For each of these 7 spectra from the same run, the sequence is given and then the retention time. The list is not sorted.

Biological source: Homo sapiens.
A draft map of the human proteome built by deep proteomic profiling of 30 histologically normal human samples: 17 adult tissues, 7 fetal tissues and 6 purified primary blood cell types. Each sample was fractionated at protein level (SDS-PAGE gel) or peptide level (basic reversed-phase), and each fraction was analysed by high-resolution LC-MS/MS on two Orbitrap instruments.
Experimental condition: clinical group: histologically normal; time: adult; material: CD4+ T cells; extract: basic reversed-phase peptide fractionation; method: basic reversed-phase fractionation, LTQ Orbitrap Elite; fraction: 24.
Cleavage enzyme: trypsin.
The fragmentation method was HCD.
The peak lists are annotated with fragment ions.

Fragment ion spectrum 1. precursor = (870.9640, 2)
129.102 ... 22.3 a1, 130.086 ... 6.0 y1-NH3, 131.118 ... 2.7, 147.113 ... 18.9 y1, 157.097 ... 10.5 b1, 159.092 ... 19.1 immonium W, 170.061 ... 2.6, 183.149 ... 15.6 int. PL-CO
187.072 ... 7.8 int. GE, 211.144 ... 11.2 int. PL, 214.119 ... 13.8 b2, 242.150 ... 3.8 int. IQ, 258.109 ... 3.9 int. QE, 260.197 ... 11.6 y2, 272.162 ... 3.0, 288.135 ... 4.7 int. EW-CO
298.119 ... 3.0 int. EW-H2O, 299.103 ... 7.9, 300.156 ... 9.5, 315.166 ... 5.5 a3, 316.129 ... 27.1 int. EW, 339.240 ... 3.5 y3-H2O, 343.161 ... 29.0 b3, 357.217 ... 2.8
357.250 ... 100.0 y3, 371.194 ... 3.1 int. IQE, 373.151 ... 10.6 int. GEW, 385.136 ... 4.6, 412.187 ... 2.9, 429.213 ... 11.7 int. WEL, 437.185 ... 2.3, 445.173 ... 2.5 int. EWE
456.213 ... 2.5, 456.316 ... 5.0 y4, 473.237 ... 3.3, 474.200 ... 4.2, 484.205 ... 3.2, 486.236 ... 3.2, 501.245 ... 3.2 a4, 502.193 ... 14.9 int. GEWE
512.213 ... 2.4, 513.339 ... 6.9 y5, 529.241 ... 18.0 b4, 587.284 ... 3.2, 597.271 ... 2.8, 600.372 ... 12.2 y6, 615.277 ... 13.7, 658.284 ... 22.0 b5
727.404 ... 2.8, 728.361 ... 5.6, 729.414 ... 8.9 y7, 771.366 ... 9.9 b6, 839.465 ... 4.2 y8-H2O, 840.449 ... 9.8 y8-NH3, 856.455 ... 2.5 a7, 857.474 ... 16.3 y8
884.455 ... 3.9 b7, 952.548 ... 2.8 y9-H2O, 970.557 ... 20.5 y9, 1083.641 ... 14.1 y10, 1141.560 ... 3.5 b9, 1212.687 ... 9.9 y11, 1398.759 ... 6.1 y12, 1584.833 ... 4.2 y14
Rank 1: (+43.01)-IGEWELIQESGVPLK (confident)
Eluted at 74.2 min

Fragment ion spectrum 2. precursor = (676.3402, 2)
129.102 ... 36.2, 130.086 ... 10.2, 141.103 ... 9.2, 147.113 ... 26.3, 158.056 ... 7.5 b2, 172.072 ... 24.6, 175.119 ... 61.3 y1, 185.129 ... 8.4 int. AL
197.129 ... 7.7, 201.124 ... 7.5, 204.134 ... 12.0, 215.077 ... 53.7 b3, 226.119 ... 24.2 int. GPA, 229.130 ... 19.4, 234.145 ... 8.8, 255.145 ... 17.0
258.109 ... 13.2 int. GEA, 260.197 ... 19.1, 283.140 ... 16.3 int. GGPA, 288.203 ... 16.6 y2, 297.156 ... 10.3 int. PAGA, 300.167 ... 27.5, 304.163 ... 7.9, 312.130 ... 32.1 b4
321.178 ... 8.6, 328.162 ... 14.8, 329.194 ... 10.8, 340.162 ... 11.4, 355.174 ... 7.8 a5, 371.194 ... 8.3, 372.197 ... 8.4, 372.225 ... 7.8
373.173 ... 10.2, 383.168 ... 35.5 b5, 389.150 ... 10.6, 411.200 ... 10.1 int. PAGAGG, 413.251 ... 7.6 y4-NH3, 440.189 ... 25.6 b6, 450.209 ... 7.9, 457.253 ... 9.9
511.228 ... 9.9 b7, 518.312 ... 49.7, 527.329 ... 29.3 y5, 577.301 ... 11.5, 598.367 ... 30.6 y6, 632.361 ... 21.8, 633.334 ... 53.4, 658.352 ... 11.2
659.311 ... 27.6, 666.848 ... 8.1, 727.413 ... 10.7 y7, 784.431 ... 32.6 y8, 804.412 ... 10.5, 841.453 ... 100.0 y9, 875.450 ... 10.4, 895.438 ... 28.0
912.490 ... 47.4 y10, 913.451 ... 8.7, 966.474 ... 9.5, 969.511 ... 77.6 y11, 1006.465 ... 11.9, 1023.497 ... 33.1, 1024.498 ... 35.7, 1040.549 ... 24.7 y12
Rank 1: (+43.01)-GGGPAGAGGEAPAALR (confident)
Eluted at 34.4 min

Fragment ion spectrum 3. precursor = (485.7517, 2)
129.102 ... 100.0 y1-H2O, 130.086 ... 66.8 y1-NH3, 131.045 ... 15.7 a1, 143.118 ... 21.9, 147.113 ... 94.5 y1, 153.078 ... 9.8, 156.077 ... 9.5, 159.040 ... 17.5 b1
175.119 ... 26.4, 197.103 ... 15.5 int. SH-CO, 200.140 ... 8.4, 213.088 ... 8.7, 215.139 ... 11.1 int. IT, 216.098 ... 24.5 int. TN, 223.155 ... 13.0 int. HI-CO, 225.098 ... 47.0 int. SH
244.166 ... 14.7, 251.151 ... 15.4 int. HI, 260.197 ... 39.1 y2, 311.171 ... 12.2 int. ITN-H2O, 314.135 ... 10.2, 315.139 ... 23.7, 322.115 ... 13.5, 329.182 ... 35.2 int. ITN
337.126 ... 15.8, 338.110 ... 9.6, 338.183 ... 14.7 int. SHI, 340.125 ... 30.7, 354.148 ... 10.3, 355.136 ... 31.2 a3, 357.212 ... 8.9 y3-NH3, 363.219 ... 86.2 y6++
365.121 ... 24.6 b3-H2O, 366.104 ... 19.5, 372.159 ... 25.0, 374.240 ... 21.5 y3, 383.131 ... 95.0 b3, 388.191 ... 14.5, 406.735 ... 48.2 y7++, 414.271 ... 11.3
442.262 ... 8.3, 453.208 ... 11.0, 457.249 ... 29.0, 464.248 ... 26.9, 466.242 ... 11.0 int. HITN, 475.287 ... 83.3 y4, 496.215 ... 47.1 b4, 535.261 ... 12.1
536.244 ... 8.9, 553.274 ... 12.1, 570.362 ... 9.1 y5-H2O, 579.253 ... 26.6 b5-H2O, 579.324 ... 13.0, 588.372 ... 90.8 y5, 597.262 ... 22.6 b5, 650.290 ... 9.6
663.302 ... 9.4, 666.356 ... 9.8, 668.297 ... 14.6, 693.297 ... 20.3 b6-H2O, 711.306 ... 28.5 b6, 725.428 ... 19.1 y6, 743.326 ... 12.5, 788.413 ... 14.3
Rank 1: (+43.01)-DSHITNLK (confident)
Eluted at 20.6 min

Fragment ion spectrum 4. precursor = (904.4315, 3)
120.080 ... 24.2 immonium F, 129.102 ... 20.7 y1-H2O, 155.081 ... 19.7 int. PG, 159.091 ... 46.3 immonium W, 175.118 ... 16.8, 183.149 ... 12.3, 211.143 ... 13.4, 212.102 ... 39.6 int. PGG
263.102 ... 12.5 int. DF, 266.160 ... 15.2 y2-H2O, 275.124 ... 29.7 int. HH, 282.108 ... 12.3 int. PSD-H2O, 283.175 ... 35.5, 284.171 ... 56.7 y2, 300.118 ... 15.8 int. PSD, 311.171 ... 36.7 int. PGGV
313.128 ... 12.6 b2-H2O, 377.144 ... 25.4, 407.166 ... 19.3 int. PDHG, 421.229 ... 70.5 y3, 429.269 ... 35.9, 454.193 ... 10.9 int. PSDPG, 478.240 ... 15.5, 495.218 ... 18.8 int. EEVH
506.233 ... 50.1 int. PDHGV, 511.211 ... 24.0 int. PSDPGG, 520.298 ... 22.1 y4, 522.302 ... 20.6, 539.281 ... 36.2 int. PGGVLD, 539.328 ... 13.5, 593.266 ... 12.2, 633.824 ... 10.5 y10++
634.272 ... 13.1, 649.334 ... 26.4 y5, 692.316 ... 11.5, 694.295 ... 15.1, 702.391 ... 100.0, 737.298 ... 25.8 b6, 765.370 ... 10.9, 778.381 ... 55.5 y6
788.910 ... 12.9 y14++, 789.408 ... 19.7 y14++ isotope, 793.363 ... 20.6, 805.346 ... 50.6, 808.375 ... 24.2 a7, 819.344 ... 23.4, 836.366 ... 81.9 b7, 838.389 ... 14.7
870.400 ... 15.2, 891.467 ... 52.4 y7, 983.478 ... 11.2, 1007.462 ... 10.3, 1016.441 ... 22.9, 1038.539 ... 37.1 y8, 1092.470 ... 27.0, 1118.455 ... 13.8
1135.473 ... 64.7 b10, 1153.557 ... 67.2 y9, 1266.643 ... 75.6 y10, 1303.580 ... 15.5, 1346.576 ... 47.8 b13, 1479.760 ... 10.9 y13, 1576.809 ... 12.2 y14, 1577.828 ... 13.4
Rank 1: (+43.01)-TWPDHGVPSDPGGVLDFLEEVHHK (confident)
Eluted at 68.4 min

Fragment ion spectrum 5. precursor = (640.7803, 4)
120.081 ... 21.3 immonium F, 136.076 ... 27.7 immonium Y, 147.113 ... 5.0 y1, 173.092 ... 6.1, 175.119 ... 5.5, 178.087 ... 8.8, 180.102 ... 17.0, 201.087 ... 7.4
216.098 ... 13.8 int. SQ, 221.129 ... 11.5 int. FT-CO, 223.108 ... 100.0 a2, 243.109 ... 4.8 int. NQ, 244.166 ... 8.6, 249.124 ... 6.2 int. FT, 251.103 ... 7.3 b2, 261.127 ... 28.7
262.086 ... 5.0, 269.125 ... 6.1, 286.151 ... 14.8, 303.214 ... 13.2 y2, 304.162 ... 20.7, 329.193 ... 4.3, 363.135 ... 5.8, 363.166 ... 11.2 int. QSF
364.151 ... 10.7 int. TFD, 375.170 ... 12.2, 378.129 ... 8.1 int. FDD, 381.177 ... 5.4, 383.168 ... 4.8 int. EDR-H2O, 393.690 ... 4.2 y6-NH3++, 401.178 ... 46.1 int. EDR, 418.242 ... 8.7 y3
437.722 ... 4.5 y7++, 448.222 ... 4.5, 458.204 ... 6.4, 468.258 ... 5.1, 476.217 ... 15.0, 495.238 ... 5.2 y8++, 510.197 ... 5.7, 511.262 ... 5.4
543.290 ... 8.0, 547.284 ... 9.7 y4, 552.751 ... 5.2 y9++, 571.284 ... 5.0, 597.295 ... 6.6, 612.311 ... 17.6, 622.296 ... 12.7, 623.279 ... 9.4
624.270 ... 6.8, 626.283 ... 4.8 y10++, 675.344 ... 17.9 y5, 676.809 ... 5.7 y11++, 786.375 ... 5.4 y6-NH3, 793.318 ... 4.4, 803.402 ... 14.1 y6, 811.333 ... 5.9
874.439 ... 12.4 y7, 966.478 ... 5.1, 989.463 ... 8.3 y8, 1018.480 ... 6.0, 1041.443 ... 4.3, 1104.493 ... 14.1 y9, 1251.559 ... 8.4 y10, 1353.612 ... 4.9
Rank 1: SYNQEHSQSFTFDDAQQEDRK (confident)
Eluted at 29.8 min

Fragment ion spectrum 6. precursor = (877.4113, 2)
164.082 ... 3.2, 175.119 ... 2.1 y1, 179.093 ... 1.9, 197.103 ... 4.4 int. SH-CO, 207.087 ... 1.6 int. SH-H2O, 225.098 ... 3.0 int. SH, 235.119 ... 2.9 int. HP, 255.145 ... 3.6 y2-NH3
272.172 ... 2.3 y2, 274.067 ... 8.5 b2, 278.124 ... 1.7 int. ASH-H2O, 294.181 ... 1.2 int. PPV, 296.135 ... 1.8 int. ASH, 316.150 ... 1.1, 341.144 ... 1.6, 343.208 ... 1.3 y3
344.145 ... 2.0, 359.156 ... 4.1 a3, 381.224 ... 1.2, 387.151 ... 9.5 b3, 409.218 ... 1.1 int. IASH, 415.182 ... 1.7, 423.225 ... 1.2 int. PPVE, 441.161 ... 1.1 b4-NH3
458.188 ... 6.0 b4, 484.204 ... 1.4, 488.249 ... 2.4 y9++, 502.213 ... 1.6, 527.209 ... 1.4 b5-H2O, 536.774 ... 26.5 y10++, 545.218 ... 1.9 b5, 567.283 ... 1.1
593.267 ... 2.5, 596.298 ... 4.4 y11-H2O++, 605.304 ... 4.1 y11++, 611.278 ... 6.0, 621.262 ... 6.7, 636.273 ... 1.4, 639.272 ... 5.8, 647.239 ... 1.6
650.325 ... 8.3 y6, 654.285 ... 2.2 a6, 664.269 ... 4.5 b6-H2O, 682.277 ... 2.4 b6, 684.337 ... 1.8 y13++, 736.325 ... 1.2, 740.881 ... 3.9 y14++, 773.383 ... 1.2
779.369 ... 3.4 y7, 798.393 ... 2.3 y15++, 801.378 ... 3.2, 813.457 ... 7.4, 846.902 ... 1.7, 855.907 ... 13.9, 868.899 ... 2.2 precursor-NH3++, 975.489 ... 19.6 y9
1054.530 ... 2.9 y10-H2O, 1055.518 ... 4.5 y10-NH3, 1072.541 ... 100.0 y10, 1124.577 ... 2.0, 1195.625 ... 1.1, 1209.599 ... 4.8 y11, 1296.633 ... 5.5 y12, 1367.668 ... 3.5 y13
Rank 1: (+43.01)-N(+0.98)DIASHPPVEGSYAPR (confident)
Eluted at 38.7 min

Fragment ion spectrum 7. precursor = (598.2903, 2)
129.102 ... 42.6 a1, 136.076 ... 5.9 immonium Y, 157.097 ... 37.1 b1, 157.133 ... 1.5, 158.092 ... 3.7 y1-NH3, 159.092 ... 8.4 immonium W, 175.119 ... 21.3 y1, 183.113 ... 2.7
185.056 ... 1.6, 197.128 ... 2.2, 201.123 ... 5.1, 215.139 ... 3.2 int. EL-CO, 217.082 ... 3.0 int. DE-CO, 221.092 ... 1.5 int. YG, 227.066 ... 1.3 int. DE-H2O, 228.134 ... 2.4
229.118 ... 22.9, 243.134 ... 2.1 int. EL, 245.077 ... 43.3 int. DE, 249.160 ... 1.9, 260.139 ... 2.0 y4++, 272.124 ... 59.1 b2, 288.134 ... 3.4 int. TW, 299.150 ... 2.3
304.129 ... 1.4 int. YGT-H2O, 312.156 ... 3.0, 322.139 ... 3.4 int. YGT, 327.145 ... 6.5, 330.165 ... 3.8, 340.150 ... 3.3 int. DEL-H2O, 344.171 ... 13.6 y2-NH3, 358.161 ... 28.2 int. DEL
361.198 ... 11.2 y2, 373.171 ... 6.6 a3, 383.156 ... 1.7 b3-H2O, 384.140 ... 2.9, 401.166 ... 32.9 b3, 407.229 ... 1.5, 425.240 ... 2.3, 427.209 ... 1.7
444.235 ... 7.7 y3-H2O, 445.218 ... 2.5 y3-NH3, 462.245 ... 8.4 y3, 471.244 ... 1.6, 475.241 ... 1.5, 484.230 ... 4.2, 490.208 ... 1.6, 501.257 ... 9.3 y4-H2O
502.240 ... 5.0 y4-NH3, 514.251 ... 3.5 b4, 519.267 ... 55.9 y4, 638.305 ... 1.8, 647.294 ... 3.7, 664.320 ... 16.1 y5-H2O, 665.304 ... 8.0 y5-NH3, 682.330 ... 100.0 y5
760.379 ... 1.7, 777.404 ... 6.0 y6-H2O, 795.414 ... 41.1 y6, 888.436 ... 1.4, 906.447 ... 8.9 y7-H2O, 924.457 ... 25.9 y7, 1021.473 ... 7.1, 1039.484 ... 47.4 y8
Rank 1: (+43.01)-LDELYGTWR (confident)
Eluted at 69.9 min